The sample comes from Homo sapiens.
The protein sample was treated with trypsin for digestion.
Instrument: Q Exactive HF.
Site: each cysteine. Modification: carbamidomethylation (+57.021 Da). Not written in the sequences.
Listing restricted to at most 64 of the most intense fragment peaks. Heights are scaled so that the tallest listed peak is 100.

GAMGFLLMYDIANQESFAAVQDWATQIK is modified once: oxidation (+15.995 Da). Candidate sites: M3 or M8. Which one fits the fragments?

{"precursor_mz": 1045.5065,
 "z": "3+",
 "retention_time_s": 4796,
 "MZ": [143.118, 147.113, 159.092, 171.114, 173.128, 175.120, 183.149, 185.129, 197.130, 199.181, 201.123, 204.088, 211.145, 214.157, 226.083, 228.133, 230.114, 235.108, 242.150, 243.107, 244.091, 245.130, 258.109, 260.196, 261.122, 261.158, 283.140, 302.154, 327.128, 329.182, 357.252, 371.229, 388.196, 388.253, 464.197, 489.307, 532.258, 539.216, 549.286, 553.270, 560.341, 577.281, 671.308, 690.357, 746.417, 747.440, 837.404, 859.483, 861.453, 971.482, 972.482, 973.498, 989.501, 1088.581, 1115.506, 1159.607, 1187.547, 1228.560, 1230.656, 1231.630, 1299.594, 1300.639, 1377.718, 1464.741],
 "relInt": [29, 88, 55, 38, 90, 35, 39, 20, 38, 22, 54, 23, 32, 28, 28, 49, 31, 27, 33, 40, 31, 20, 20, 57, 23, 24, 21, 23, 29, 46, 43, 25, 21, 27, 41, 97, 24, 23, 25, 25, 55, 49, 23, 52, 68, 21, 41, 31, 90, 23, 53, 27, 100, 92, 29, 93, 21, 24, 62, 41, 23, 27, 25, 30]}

The ion evidence from b5 at 464.197, b6 at 577.281 and b7 at 690.357 matches a modified M8 and not a modification on M3. Assigned site M8: GAMGFLLM[Oxidation]YDIANQESFAAVQDWATQIK.

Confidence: 99%
Annotated peaks:
143.118  internal AV-CO
147.113  y1
159.092  imm(W)
171.114  internal AV
185.129  internal IA
214.157  internal QI-CO
228.133  internal VQ
230.114  internal TQ
235.108  internal SF
242.150  internal QI
243.107  internal NQ
244.091  internal QD
258.109  internal QE
260.196  y2
261.158  internal FL
371.229  y3-NH3
388.253  y3
464.197  b5
489.307  y4
539.216  internal LM[Oxidation]YD
549.286  a6
560.341  y5
577.281  b6
690.357  b7
746.417  y6
837.404  b8
861.453  y7
971.482  y8-H2O
972.482  y8-NH3
989.501  y8
1088.581  y9
1115.506  b10
1159.607  y10
1228.560  b11
1230.656  y11
1299.594  b12
1377.718  y12
1464.741  y13